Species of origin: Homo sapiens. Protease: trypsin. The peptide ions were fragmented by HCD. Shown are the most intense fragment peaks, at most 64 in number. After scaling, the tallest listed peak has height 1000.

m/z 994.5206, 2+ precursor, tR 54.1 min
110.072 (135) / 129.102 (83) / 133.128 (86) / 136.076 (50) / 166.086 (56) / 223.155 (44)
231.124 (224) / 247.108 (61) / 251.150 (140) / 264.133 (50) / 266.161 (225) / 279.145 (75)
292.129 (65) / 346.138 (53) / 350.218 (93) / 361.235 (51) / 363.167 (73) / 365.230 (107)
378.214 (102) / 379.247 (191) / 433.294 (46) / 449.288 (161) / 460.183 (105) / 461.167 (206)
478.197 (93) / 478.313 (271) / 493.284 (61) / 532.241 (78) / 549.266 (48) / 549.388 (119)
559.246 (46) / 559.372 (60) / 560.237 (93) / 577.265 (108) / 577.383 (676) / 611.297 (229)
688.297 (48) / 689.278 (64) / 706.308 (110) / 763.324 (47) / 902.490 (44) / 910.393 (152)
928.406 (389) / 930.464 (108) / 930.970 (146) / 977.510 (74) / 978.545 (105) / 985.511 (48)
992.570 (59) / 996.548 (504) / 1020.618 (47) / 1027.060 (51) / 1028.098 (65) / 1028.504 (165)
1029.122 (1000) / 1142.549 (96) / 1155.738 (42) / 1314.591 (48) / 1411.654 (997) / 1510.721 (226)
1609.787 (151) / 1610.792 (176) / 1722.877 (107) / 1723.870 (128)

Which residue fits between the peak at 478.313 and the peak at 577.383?
The peaks are 99.070 apart, matching valine (V) with residue mass 99.068.

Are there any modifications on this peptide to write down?
None.

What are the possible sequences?
KHLVVPGDTITTDTGFMR (very strong)

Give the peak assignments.
immonium H 110.07; int HL-28 223.16; int HL 251.15; b2 266.16; int HLV 350.22; b3-18 361.24; b3 379.25; int HLVV 449.29; b4 478.31; a5 549.39; b5-18 559.37; b5 577.38; y5 611.30; y17(2+) 930.46; y17(2+) 13C 930.97; prec-18(2+) 985.51; y10 1142.55; y12 1314.59; y13 1411.65; y14 1510.72; y15 1609.79; y15 13C 1610.79; y16 1722.88; y16 13C 1723.87